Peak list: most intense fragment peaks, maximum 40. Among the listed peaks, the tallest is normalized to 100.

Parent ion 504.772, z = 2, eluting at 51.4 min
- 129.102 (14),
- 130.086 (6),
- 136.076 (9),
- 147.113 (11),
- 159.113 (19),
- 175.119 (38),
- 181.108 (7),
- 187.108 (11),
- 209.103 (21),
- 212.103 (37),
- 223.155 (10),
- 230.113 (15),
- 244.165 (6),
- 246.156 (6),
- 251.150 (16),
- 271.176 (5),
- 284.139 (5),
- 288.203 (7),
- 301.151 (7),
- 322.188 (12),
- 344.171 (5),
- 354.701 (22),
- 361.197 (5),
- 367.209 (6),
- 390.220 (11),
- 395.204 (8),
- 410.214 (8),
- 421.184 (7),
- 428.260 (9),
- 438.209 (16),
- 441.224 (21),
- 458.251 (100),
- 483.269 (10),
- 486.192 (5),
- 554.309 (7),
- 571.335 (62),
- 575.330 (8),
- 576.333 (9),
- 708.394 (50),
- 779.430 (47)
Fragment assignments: {"458.251": "y_3", "571.335": "y_4", "708.394": "y_5", "779.430": "y_6", "175.119": "y_1", "212.103": "b_2-18", "354.701": "y_5^2+", "441.224": "y_3-17", "209.103": "int AH", "438.209": "b_4", "251.150": "int HL", "230.113": "b_2", "322.188": "int AHL", "390.220": "y_6^2+", "223.155": "int HL-28", "410.214": "a_4", "554.309": "y_4-17", "181.108": "int AH-28", "301.151": "b_3", "344.171": "y_2-17", "361.197": "y_2", "284.139": "int PW"}
Peptide call: (carb)-SVAHLPWR
Probability: 0.99
PTMs: carbamylation on the N-terminus; Formula: C46H69N15O11; Share of listed intensity explained: 77%; Bonds covered: 6 of 7

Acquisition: Taxonomy: Homo sapiens. The protein sample was treated with trypsin for digestion. MS/MS fragmentation: HCD.